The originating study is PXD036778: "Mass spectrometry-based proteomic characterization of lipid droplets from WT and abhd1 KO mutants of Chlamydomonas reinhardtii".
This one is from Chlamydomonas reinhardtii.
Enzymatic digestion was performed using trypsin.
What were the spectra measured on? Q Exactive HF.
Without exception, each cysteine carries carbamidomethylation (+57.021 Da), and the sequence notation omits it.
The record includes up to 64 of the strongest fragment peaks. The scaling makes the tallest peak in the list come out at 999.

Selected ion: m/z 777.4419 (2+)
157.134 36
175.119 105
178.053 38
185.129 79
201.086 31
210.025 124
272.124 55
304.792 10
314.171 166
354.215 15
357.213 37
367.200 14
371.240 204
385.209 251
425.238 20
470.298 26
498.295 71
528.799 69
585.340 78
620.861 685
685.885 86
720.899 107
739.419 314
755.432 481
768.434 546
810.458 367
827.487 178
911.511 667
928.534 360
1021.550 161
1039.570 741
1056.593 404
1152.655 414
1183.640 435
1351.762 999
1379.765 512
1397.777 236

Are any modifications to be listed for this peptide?
Modifications to report: none.

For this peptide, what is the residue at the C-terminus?
Arginine, written R.

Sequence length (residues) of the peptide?
Residues: 15.

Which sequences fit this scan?
LAEALQTAGATRPVR
Confidence in the match: 99%
Other contenders: none in contention

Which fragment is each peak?
a2 157.134 | y1 175.119 | b2 185.129 | AE internal 201.086 | AEA internal 272.124 | b3 314.171 | y3-NH3 354.215 | a4 357.213 | b4-H2O 367.200 | y3 371.240 | b4 385.209 | a5 470.298 | b5 498.295 | y10++ 528.799 | y11++ 585.340 | y12++ 620.861 | y14++ 720.899 | y7-NH3 739.419 | prec-H2O++ 768.434 | y8-NH3 810.458 | y8 827.487 | y9-NH3 911.511 | y9 928.534 | y10-NH3 1039.570 | y10 1056.593 | y11-NH3 1152.655 | b12 1183.640 | a14 1351.762 | b14 1379.765

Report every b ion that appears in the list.
b2, b3, b4, b5, b12 and b14.

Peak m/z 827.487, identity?
The ion at m/z 827.487 is y8, corresponding to the last 8 residues (AGATRPVR), charge 1+.

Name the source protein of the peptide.
protein-S-isoprenylcysteine alpha-carbonyl methylesterase (CHLRE_02g119050v5, A0A2K3E3N0), residues 453 to 467.

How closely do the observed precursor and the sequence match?
Compared with the calculated m/z (777.4415), the error amounts to +0.5 ppm.